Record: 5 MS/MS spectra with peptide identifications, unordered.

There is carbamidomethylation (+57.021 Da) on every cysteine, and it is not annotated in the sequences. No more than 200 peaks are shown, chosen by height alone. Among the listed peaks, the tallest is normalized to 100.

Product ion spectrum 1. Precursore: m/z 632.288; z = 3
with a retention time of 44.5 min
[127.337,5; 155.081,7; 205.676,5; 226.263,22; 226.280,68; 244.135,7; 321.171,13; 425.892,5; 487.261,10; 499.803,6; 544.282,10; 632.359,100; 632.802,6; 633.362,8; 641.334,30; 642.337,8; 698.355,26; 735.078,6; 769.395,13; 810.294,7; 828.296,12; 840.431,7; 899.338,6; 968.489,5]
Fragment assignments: 487.261 = y5, 244.135 = y5²⁺, 544.282 = y6 +G, 641.334 = y7 +P, 321.171 = y7²⁺, 698.355 = y8 +G, 769.395 = y9 +A, 840.431 = y10 +A, 968.489 = y12 +GA, 155.081 = internal GP, 642.337 = y7 iso1
Proposed sequence: GAVPDDGADEGAAAGPGPGSAR (highly likely, 90%)
Explained intensity: 35%
Protein match: RNA helicase (CHLRE_07g329150v5, A0A2K3DJQ8)
Position in protein: 91-112
Precursor neutral mass: 1893.842 Da

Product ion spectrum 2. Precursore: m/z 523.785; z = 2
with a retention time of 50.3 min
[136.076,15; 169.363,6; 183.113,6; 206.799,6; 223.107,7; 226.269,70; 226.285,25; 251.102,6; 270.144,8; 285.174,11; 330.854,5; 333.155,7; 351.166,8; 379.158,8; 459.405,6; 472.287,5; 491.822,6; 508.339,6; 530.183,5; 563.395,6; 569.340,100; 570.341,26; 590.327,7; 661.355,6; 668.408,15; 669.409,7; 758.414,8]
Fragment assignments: 472.287 = y4, 569.340 = y5 +P, 285.174 = y5²⁺, 668.408 = y6 +V, 379.158 = b4, 351.166 = a4, 223.107 = internal SY-CO, 251.102 = internal SY, 136.076 = Imm-Y, 570.341 = y5 iso1, 669.409 = y6 iso1
Proposed sequence: AGSYVPPSLR (highly likely, 90%)
Explained intensity: 53%
Protein match: Eukaryotic translation initiation factor 3 subunit G (CHLRE_06g269450v5, A0A2K3DN75)
Position in protein: 175-184
Precursor neutral mass: 1045.555 Da

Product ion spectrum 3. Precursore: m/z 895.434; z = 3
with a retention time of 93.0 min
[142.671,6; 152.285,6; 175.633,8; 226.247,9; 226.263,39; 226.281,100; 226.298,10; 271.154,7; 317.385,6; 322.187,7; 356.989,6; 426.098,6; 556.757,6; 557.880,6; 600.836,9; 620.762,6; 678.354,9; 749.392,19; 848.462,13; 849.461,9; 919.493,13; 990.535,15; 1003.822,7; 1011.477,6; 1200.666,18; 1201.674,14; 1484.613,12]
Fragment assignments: 322.187 = y2 +FR, 678.354 = y5 +ELN, 749.392 = y6 +A, 848.462 = y7 +V, 919.493 = y8 +A, 990.535 = y9 +A, 1200.666 = y11 +PL, 600.836 = y11²⁺, 271.154 = b3 +GGR, 1011.477 = b11, 1484.613 = b16, 849.461 = y7 iso1, 1201.674 = y11 iso1
Proposed sequence: GGRPTSEPSAAGDDADPLAAVAELNFR (highly likely, 90%)
Explained intensity: 41%
Protein match: SAP domain-containing protein (CHLRE_15g635650v5, A0A0M5MUP5)
Position in protein: 47-73
Precursor neutral mass: 2683.280 Da

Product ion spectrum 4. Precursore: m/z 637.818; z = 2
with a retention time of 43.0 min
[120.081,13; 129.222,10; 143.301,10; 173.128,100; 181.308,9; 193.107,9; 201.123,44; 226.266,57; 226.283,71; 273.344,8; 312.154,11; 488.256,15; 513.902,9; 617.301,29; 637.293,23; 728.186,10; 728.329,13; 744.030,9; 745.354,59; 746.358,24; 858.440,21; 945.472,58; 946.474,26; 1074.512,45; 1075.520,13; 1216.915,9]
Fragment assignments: 488.256 = y4, 617.301 = y5 +E, 745.354 = y6 +Q, 858.440 = y7 +L, 945.472 = y8 +S, 1074.512 = y9 +E, 201.123 = b2 +SL, 728.329 = y6-NH3, 312.154 = b3-H2O, 173.128 = a2, 746.358 = y6 iso1, 946.474 = y8 iso1, 1075.520 = y9 iso1
Proposed sequence: SLESLQENAQR (almost certain, 99%)
Explained intensity: 65%
Protein match: 60S ribosomal protein L13 (CHLRE_14g630100v5, A8IUV7)
Position in protein: 105-115
Precursor neutral mass: 1273.621 Da

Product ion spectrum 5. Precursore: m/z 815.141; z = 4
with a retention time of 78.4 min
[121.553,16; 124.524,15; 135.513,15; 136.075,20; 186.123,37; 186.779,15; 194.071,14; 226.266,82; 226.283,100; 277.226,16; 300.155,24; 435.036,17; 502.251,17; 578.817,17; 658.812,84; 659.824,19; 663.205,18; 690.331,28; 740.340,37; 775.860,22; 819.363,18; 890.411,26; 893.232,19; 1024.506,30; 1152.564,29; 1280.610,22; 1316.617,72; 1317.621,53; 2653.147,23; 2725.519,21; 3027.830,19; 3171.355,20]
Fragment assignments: 690.331 = y6, 819.363 = y7 +E, 890.411 = y8 +A, 502.251 = y9²⁺ +L, 1316.617 = y12 +PSE, 658.812 = y12²⁺, 740.340 = y13²⁺ +Y, 775.860 = y14²⁺ +A, 1024.506 = b10, 1152.564 = b11 +Q, 1280.610 = b12 +Q, 186.123 = a2, 300.155 = internal ALD, 136.075 = Imm-Y, 1317.621 = y12 iso1
Proposed sequence: NVLSHGSISEQQQALDAYPSELAEFHSSGR (highly likely, 90%)
Explained intensity: 54%
Protein match: Uncharacterized protein (CHLRE_06g301450v5, A0A2K3DR01)
Position in protein: 604-633
Precursor neutral mass: 3256.535 Da

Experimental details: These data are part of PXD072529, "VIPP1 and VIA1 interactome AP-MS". The study covers Synechocystis sp. PCC 6803 and Chlamydomonas reinhardtii. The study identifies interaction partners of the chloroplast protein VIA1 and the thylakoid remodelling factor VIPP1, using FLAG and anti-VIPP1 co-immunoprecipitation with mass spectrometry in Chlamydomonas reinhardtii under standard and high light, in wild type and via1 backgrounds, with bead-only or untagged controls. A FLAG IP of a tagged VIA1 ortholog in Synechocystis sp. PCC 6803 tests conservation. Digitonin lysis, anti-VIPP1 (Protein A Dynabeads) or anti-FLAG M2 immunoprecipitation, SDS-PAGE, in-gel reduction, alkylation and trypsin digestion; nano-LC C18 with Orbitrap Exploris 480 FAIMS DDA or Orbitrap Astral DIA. Sample details: extract: co-immunoprecipitation eluate, in-gel trypsin digest. enzyme=trypsin. Fragmentation technique: HCD.